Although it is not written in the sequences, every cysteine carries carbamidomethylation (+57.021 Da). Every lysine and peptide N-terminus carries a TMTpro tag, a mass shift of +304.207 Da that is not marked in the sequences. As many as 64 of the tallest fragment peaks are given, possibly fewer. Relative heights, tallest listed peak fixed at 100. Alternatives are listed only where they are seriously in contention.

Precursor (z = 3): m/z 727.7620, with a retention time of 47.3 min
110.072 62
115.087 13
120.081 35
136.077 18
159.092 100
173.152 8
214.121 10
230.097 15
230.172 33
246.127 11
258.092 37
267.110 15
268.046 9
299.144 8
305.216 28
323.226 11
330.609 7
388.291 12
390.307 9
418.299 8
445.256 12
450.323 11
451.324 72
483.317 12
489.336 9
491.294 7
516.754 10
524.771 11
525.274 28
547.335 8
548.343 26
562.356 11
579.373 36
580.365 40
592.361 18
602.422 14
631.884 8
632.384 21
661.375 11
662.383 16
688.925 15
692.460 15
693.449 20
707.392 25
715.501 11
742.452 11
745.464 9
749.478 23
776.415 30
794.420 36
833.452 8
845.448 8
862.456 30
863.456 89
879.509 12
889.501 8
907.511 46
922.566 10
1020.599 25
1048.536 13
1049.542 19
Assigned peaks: 451.32 -> y1 +K; 579.37 -> y2 +Q; 692.46 -> y3 +L; 749.48 -> y4 +G; 592.36 -> b3 +STV; 707.39 -> b4 +D; 794.42 -> b5 +S; 907.51 -> b6 +L; 1020.60 -> b7 +L; 562.36 -> y2-17; 776.42 -> b5-18; 889.50 -> b6-18; 879.51 -> a6; 305.22 -> cleaved tag
ID: STVDSLLQANVGLQK
ID confidence: 90%
Calculated mass: 2180.2662 Da | Bond coverage: 9 of 14 | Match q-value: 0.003 | Source protein: Phospholipid-transporting ATPase ABCA1 (Abca1, P41233) | Organism: Mus musculus | Measured neutral mass: 2180.264 Da

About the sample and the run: The sample analysed here came from Mus musculus. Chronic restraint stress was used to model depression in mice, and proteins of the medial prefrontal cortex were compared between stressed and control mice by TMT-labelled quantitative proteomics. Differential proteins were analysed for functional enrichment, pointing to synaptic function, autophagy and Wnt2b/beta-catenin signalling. Experimental condition: material: medial prefrontal cortex. The protein sample was treated with trypsin for digestion. Tandem mass spectra were obtained on Orbitrap Fusion Lumos.